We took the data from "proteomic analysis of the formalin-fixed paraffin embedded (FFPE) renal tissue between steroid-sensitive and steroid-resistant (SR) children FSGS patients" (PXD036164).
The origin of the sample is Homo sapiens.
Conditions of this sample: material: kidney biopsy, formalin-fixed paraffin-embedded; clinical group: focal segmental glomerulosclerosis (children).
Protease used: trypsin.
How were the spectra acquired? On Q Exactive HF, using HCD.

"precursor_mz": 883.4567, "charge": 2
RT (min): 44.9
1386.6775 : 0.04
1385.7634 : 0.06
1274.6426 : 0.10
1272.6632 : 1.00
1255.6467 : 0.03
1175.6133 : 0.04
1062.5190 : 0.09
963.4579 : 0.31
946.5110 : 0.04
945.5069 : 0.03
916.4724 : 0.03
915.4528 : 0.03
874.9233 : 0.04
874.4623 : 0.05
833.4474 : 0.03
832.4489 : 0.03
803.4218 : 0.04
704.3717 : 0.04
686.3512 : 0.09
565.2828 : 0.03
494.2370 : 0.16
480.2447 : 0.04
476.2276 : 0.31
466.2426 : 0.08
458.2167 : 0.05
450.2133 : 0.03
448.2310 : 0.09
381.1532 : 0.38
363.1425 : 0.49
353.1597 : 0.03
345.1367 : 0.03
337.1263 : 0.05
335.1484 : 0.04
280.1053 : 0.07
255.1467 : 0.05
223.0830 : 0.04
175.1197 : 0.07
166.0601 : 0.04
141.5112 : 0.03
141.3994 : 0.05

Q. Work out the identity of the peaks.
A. y1 +R = 175.1197, y4 +FQD = 565.2828, y8 = 963.4579, y9 +V = 1062.5190, y10 +I = 1175.6133, y11 +P = 1272.6632, y12 +I = 1385.7634, b1 +[+27.9949]-H = 166.0601, b2 +G = 223.0830, b3 +G = 280.1053, b4 +T = 381.1532, b5 +I = 494.2370, b7 +PI = 704.3717, y11-NH3 = 1255.6467, b4-H2O = 363.1425, b5-H2O = 476.2276, a4 = 353.1597, a5 = 466.2426

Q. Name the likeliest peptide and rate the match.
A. [+27.9949]-HGGTIPIVPTAEFQDR
Confidence: fairly high, 90%

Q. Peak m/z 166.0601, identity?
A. The signal at m/z 166.0601 is annotated b1: the first residue (H), charge 1+.